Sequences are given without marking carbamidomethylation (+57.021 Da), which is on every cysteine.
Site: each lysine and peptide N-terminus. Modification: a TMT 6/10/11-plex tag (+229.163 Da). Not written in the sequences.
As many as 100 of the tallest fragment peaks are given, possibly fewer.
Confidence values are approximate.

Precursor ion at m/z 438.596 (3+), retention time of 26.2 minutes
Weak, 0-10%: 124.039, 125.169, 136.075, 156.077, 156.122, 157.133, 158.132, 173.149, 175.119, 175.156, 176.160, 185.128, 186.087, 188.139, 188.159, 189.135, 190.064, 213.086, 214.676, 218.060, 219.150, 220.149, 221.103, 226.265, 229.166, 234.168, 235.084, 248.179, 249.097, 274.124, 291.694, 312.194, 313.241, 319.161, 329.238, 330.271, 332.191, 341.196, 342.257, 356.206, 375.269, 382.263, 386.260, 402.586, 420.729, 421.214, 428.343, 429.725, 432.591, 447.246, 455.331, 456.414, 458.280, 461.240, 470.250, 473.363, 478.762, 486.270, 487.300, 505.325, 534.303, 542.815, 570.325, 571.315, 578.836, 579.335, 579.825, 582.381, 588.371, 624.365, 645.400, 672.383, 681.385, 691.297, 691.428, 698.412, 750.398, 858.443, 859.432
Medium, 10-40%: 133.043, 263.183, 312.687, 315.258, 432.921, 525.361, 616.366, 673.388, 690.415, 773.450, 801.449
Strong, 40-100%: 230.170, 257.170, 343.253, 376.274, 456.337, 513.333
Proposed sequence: LLCGQHK (0.99)
Modified residues: only the fixed ones
Cleavages seen: 6 of 6
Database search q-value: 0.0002
Protein match: NF-X1-type zinc finger protein NFXL1 (NFXL1, Q6ZNB6)
Species: Homo sapiens
Observed mass: 1312.766 Da
Order not fixed by the main ion series: none
Fragment assignments: {"376.274": "y1", "513.333": "y2", "257.170": "y2²⁺", "698.412": "y4", "858.443": "y5", "429.725": "y5²⁺", "486.270": "y6²⁺", "343.253": "b1", "456.337": "b2", "616.366": "b3", "673.388": "b4", "801.449": "b5", "624.365": "y3-NH3", "312.687": "y3-NH3²⁺", "681.385": "y4-NH3", "341.196": "y4-NH3²⁺", "421.214": "y5-NH3²⁺", "461.240": "b6-NH3²⁺", "315.258": "a1", "428.343": "a2", "588.371": "a3", "773.450": "a5", "432.591": "p-H2O³⁺", "432.921": "p-NH3³⁺", "186.087": "internal-GQ", "190.064": "internal-CG-CO", "218.060": "internal-CG", "133.043": "immonium C(cam)", "230.170": "tag ion"}

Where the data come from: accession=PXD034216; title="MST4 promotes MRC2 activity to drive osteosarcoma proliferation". Sample species: Homo sapiens. Sample details: strain: SaOS-2; material: osteosarcoma cells; tmt mix: MST4 overexpression and empty vector control, three replicates each. Peptides were generated by digestion with trypsin. The peptide ions were fragmented by HCD; the mass spectrometer was Orbitrap Fusion.